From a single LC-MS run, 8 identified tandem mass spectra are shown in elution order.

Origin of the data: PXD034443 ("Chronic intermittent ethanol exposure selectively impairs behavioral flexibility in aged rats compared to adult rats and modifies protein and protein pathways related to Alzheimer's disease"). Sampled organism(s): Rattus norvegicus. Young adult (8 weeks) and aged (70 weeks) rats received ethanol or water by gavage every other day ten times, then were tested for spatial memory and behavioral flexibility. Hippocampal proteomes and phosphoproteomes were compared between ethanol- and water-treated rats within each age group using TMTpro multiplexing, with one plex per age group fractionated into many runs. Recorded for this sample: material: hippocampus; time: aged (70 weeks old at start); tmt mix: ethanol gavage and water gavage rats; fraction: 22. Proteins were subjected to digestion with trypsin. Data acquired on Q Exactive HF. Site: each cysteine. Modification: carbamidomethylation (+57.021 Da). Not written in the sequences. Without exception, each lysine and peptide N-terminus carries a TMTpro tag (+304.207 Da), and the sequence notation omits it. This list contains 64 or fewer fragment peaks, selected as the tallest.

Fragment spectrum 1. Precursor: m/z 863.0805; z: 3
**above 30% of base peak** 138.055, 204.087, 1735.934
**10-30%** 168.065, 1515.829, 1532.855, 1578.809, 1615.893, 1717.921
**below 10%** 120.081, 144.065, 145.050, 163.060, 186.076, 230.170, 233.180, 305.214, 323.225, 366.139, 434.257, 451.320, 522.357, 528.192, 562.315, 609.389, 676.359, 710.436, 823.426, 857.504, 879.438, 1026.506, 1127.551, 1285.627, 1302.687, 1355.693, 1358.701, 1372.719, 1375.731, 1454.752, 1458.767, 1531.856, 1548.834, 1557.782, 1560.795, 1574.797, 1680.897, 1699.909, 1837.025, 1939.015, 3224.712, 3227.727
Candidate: EQN[+1054.3700]FTSAK
Posterior probability: 90%
Alternative assignments: n/a
Mass error: +0.2 ppm; Protein's organism: Rattus norvegicus
Fragment assignments: 120.081 -> imm F | 138.055 -> ox HexNAc fragment | 144.065 -> ox HexNAc fragment | 168.065 -> ox HexNAc-2H2O | 186.076 -> ox HexNAc-H2O | 204.087 -> ox HexNAc | 305.214 -> intact tag | 366.139 -> ox HexHexNAc | 434.257 -> b1 | 451.320 -> y1 | 522.357 -> y2 | 528.192 -> ox Hex2HexNAc | 562.315 -> b2 | 609.389 -> y3 | 676.359 -> b3 | 710.436 -> y4 | 823.426 -> b4 | 857.504 -> y5 | 1532.855 -> Y0 | 1735.934 -> Y1 | 1939.015 -> Y2

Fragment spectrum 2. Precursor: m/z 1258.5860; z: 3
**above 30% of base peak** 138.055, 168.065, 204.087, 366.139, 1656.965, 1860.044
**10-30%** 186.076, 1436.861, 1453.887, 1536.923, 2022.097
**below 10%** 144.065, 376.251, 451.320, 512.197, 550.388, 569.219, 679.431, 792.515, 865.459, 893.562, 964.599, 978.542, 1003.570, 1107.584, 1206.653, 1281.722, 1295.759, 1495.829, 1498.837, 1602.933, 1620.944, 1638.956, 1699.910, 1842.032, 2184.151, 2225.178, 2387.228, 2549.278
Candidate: ANATIEVK with an N-glycan of about 2320 Da, composition not settled
Posterior probability: 90%
Alternative assignments: n/a
Fragment assignments: 138.055 -> ox HexNAc fragment | 144.065 -> ox HexNAc fragment | 168.065 -> ox HexNAc-2H2O | 186.076 -> ox HexNAc-H2O | 204.087 -> ox HexNAc | 366.139 -> ox HexHexNAc | 376.251 -> b1 | 451.320 -> y1 | 550.388 -> y2 | 679.431 -> y3 | 792.515 -> y4 | 893.562 -> y5 | 964.599 -> y6 | 1003.570 -> b7 | 1453.887 -> Y0 | 1656.965 -> Y1 | 1860.044 -> Y2 | 2022.097 -> Y3 | 2184.151 -> Y4

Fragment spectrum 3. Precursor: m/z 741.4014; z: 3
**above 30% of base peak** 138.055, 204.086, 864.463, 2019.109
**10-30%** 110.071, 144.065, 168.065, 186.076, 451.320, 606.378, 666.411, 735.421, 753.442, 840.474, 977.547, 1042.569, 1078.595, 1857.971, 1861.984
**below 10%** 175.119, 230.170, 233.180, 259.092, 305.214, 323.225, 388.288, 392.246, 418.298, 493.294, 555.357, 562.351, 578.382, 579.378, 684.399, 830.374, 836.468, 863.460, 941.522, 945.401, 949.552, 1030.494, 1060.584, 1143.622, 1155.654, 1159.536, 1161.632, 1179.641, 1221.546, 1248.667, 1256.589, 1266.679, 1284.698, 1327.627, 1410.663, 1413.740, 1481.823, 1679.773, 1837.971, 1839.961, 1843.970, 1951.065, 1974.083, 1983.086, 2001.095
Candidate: STIEEITTSSSQK, carrying O-linked sugar of composition HexNAc1 (+203.079 Da) at an undetermined site
Posterior probability: 90%
Alternative assignments: n/a
Fragment assignments: 138.055 -> ox HexNAc fragment | 144.065 -> ox HexNAc fragment | 168.065 -> ox HexNAc-2H2O | 186.076 -> ox HexNAc-H2O | 204.086 -> ox HexNAc | 259.092 -> internal-EE | 305.214 -> intact tag | 392.246 -> b1 | 451.320 -> y1 | 493.294 -> b2 | 562.351 -> y2-NH3 | 578.382 -> a3 | 579.378 -> y2 | 606.378 -> b3 | 666.411 -> y3 | 735.421 -> b4 | 753.442 -> y4 | 836.468 -> a5 | 840.474 -> y5 | 864.463 -> b5 | 941.522 -> y6 | 949.552 -> a6 | 977.547 -> b6 | 1042.569 -> y7 | 1060.584 -> b7-H2O | 1078.595 -> b7 | 1155.654 -> y8 | 1161.632 -> b8-H2O | 1179.641 -> b8 | 1248.667 -> b9-H2O | 1266.679 -> b9 | 1284.698 -> y9 | 1413.740 -> y10 | 2019.109 -> Y0

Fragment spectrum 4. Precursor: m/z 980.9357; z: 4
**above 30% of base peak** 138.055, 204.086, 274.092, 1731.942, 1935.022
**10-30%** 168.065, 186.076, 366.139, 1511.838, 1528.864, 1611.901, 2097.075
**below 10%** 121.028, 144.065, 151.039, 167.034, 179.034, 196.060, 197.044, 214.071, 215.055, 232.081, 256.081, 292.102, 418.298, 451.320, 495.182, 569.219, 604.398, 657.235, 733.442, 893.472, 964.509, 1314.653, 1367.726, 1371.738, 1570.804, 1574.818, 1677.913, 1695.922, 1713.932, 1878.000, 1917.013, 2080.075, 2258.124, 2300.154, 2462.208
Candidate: LSVECAN[+2391.8569]K
Posterior probability: 90%
Alternative assignments: n/a
Mass error: -0.2 ppm; Protein's organism: Rattus norvegicus
Fragment assignments: 138.055 -> ox HexNAc fragment | 144.065 -> ox HexNAc fragment | 168.065 -> ox HexNAc-2H2O | 186.076 -> ox HexNAc-H2O | 204.086 -> ox HexNAc | 274.092 -> ox NeuAc-H2O | 292.102 -> ox NeuAc | 366.139 -> ox HexHexNAc | 418.298 -> b1 | 451.320 -> y1 | 604.398 -> b3 | 657.235 -> ox HexHexNAcNeuAc | 733.442 -> b4 | 893.472 -> b5 | 964.509 -> b6 | 1528.864 -> Y0 | 1731.942 -> Y1 | 1878.000 -> Y1+Fuc | 1935.022 -> Y2 | 2097.075 -> Y3

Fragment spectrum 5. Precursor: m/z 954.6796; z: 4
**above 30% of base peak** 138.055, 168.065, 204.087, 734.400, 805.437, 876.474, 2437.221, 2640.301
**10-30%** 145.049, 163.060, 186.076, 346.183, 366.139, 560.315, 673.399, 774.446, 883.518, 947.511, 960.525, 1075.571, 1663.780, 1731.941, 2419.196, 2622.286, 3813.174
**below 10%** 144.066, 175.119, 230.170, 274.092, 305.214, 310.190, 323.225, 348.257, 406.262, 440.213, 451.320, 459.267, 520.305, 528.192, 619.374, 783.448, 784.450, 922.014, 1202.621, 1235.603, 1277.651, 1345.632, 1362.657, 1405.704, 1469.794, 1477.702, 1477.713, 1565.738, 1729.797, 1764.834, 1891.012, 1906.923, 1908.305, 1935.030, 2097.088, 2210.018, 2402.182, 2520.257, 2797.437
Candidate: TNVDAAAQCQN[+1378.4757]WTITLGNR
Posterior probability: 90%
Alternative assignments: n/a
Mass error: -0.1 ppm; Protein's organism: Rattus norvegicus
Fragment assignments: 138.055 -> ox HexNAc fragment | 144.066 -> ox HexNAc fragment | 168.065 -> ox HexNAc-2H2O | 175.119 -> y1 | 186.076 -> ox HexNAc-H2O | 204.087 -> ox HexNAc | 305.214 -> intact tag | 346.183 -> y3 | 366.139 -> ox HexHexNAc | 406.262 -> b1 | 459.267 -> y4 | 520.305 -> b2 | 528.192 -> ox Hex2HexNAc | 560.315 -> y5 | 619.374 -> b3 | 673.399 -> y6 | 734.400 -> b4 | 774.446 -> y7 | 805.437 -> b5 | 876.474 -> b6 | 947.511 -> b7 | 960.525 -> y8 | 1075.571 -> b8 | 1202.621 -> y10 | 1235.603 -> b9 | 1362.657 -> y11 | 1477.702 -> b11 | 1663.780 -> b12 | 1764.834 -> b13 | 2437.221 -> Y0 | 2640.301 -> Y1

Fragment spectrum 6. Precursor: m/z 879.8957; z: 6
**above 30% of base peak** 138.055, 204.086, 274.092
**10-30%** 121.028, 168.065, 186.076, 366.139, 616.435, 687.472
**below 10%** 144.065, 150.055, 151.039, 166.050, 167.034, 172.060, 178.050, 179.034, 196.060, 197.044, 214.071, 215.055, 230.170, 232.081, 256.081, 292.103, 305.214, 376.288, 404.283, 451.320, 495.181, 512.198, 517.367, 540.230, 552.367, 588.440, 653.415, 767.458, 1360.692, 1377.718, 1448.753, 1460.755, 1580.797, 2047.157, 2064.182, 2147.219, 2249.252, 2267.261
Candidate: VLVAPPSEEAN[+3210.1373]TTK
Posterior probability: 90%
Alternative assignments: n/a
Mass error: +3.3 ppm
Fragment assignments: 138.055 -> ox HexNAc fragment | 144.065 -> ox HexNAc fragment | 168.065 -> ox HexNAc-2H2O | 186.076 -> ox HexNAc-H2O | 204.086 -> ox HexNAc | 274.092 -> ox NeuAc-H2O | 292.103 -> ox NeuAc | 305.214 -> intact tag | 366.139 -> ox HexHexNAc | 376.288 -> a1 | 404.283 -> b1 | 451.320 -> y1 | 512.198 -> ox HexHexNAcFuc | 517.367 -> b2 | 540.230 -> internal-PPSEE | 552.367 -> y2 | 588.440 -> a3 | 616.435 -> b3 | 653.415 -> y3 | 687.472 -> b4 | 767.458 -> y4 | 1360.692 -> y10-NH3 | 1377.718 -> y10 | 1448.753 -> y11 | 2064.182 -> Y0 | 2267.261 -> Y1

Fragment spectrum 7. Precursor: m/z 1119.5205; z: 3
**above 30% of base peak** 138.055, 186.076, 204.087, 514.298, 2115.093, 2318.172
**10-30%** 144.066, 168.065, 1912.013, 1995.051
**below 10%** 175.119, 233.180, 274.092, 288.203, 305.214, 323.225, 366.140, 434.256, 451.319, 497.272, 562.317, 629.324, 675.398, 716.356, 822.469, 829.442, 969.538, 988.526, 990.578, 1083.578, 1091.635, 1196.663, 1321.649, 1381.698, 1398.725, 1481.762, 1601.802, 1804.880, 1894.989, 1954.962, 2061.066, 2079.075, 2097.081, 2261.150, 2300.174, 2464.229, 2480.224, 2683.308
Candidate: EQLFFN[+1444.5339]LSDPELR
Posterior probability: 90%
Alternative assignments: n/a
Mass error: -0.1 ppm
Fragment assignments: 138.055 -> ox HexNAc fragment | 144.066 -> ox HexNAc fragment | 168.065 -> ox HexNAc-2H2O | 175.119 -> y1 | 186.076 -> ox HexNAc-H2O | 204.087 -> ox HexNAc | 288.203 -> y2 | 305.214 -> intact tag | 366.140 -> ox HexHexNAc | 434.256 -> b1 | 497.272 -> y4-NH3 | 514.298 -> y4 | 562.317 -> b2 | 629.324 -> y5 | 675.398 -> b3 | 716.356 -> y6 | 822.469 -> b4 | 829.442 -> y7 | 969.538 -> b5 | 1083.578 -> b6 | 1196.663 -> b7 | 1321.649 -> Y4²⁺ | 1381.698 -> b9-NH3 | 1398.725 -> b9 | 1912.013 -> Y0 | 2115.093 -> Y1 | 2261.150 -> Y1+Fuc | 2318.172 -> Y2 | 2464.229 -> Y2+Fuc | 2480.224 -> Y3

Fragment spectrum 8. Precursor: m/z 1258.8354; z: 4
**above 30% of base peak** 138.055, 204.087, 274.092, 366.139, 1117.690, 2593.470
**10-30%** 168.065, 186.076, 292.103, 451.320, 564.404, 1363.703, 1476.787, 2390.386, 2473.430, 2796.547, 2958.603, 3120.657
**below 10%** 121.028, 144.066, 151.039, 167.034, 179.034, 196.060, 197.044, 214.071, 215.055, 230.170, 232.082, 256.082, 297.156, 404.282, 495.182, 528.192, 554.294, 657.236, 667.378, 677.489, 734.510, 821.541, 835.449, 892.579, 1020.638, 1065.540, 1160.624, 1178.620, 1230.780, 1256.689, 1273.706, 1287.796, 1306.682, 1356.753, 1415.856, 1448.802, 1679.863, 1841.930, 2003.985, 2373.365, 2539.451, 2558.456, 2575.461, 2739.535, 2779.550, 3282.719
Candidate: NN[+2641.9258]VTEIQGIPGAASGLIK
Posterior probability: 90%
Alternative assignments: n/a
Mass error: +0.8 ppm; Protein's organism: Rattus norvegicus
Fragment assignments: 138.055 -> ox HexNAc fragment | 144.066 -> ox HexNAc fragment | 168.065 -> ox HexNAc-2H2O | 186.076 -> ox HexNAc-H2O | 204.087 -> ox HexNAc | 274.092 -> ox NeuAc-H2O | 292.103 -> ox NeuAc | 297.156 -> internal-PGAA | 366.139 -> ox HexHexNAc | 451.320 -> y1 | 528.192 -> ox Hex2HexNAc | 564.404 -> y2 | 657.236 -> ox HexHexNAcNeuAc | 677.489 -> y3 | 734.510 -> y4 | 821.541 -> y5 | 892.579 -> y6 | 1020.638 -> y8 | 1117.690 -> y9 | 1160.624 -> b8 | 1230.780 -> y10 | 1256.689 -> b9-NH3 | 1273.706 -> b9 | 1287.796 -> y11 | 1415.856 -> y12 | 2390.386 -> Y0 | 2593.470 -> Y1 | 2739.535 -> Y1+Fuc | 2796.547 -> Y2 | 2958.603 -> Y3 | 3120.657 -> Y4 | 3282.719 -> Y5